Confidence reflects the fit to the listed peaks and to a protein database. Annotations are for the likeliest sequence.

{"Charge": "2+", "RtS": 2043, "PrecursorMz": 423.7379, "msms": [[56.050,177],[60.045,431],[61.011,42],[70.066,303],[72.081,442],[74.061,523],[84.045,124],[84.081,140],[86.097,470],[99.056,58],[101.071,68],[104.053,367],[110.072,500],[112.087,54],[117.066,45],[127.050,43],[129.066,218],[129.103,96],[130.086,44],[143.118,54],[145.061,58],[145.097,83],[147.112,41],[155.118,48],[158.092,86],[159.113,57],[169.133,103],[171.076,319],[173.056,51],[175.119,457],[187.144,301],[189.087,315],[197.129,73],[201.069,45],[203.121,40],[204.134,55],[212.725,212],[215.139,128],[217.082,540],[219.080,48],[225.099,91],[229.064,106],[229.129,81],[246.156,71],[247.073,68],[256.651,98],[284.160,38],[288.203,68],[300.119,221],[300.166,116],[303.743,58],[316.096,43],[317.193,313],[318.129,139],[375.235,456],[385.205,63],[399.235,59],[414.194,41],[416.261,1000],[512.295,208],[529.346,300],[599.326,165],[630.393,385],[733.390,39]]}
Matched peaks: 175.119 y1 +R | 246.156 y2 +A | 317.193 y3 +A | 416.261 y4 +V | 529.346 y5 +I | 630.393 y6 +T | 217.082 b2 +TD | 318.129 b3 +T | 158.092 y1-NH3 | 229.129 y2-NH3 | 300.166 y3-NH3 | 399.235 y4-NH3 | 300.119 b3-H2O | 74.061 a1 | 189.087 a2 | 187.144 internal-TI-CO | 197.129 internal-TI-H2O | 215.139 internal-TI | 72.081 immonium V | 86.097 immonium L/I | 112.087 immonium R-NH3
First choice: TDTIVAAR
Estimated confidence: almost certain, 99%
Modified residues: none | Elemental formula: C35H63N11O13 | Calculated monoisotopic mass: 845.4607 Da | Error: +0.7 ppm | Share of listed intensity explained: 53% | Taxon: Fructobacillus tropaeoli | Measured neutral mass: 845.461 Da | Order taken from the database: T1-D2

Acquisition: The sample was sourced from Fructobacillus tropaeoli. Experimental condition: strain: CRL 2034; material: cell-free extract; medium: MRSf; time: 24 h growth; extract: size-exclusion chromatography selenium peak fraction, trypsin digest. Cleaved with trypsin. Acquisition details: instrument Q Exactive HF, fragmentation HCD.